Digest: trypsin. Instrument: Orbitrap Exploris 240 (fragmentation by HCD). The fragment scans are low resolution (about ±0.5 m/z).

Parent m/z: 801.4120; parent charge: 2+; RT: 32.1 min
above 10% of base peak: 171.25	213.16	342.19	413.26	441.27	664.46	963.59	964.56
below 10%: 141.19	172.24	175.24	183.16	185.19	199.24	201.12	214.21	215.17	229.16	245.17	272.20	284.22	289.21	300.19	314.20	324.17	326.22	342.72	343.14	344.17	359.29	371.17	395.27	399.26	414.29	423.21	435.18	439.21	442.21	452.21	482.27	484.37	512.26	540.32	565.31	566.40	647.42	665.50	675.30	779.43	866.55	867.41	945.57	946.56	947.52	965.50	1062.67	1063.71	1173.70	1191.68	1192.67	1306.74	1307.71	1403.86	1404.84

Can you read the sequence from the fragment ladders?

The precursor m/z of 801.4120 at charge 2+ translates to a neutral mass of 1600.809 Da.

y ladder, starting at 19.018 for water plus a proton, read from the C-terminus:
y1 175.24: +156.22 = R
y3 452.21: +276.97 = maybe N + Y; order not shown
y4 565.31: +113.10 = L/I
y5 664.46: +99.15 = V
y6 779.43: +114.97 = D
y7 866.55: +87.12 = S
y8 963.59: +97.04 = P
y9 1062.67: +99.08 = V
y10 1191.68: +129.01 = E
y11 1306.74: +115.06 = D
y12 1403.86: +97.12 = P
Remainder from the last y ion to MH+: 197.96 = maybe P + T, or V + V; order not shown

b ions read from the N-terminal end; the starting point is a proton (1.007):
b2 199.24: +198.23 = maybe P + T, or V + V; order not shown
b? 540.32: +341.08 = an unread stretch

That gives (198.23 Da)PDEVPSDVL(276.97 Da)R; these steps do not settle the rest. Any L could be I.

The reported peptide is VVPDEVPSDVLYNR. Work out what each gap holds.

- VV: calculated 198.137, observed 198.23
- YN: calculated 277.106, observed 276.97
Calculated mass 1600.810 Da; observed 1600.809 Da.

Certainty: 0.99
Peaks accounted for: 171.25 a2 | 175.24 y1 | 199.24 b2 | 452.21 y3 | 512.26 a5 | 540.32 b5 | 565.31 y4 | 566.40 y4+i | 664.46 y5 | 665.50 y5+i | 779.43 y6 | 866.55 y7 | 867.41 y7+i | 945.57 y8-H2O | 946.56 y8-NH3 | 947.52 y8-NH3+i | 963.59 y8 | 964.56 y8+i | 1062.67 y9 | 1063.71 y9+i | 1173.70 y10-H2O | 1191.68 y10 | 1192.67 y10+i | 1306.74 y11 | 1307.71 y11+i | 1403.86 y12 | 1404.84 y12+i